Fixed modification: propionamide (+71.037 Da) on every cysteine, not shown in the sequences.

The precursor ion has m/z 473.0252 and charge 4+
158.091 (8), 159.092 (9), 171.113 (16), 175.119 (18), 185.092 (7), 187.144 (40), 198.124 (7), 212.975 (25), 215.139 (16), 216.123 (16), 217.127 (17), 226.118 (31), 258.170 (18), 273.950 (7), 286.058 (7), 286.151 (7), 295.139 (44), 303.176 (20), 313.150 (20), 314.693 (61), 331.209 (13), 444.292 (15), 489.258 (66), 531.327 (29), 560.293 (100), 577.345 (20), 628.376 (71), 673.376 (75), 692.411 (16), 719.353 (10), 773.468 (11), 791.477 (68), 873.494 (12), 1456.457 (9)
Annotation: y1 +R (175.12); y2 +Q (303.18); y3 +W (489.26); y4 +A (560.29); y5 +L (673.38); y7 +SL (873.49); b2 +TL (215.14); b6 (692.41); b7 +V (791.48); y1-NH3 (158.09); y2-NH3 (286.15); b7-H2O (773.47); a2 (187.14); internal PQ-CO (198.12); internal PQ (226.12); internal PQS-H2O (295.14); internal PQS (313.15); imm(W) (159.09)
Leading candidate: TLLQHVVPQSLLAWQR
Estimated probability: 99%
Mods: none
Molecular formula: C87H141N25O22
Calculated mass: 1888.0683 Da
Matched intensity: 63%
Bond coverage: 9 of 15
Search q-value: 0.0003
From protein: Phospholipase B-like 1 (PLBD1, Q9GL30)
Position in protein: 307-322
Taxon: Bos taurus
Neutral mass: 1888.072 Da

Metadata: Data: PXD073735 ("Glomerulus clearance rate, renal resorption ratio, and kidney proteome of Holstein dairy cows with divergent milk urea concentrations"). The sample under study is from Bos taurus. Conditions of this sample: strain: German Holstein; material: kidney cortex and medulla; medium: total mixed ration, 15% crude protein. Cleaved with trypsin. The mass spectrometer was Q Exactive HF.